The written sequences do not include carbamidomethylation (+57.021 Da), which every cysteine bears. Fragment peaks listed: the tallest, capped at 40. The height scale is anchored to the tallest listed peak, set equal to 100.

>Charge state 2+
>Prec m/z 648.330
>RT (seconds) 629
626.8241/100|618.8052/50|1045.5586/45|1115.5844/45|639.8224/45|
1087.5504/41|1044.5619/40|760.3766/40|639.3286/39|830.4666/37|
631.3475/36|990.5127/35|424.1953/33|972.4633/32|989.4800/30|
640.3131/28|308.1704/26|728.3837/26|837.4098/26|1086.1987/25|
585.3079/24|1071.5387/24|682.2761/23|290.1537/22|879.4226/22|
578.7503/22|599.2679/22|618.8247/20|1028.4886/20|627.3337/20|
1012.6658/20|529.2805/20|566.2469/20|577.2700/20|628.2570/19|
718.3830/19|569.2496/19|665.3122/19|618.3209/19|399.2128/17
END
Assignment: unknown
Precursor neutral mass: 1294.645 Da

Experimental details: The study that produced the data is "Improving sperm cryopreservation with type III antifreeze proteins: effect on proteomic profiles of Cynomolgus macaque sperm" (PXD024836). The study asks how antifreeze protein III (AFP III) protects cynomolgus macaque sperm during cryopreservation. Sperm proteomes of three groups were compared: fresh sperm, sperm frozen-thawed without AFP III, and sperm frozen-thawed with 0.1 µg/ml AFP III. Experimental condition: organism: Macaca fascicularis; material: sperm. Enzyme: trypsin. Spectra were acquired on timsTOF Pro.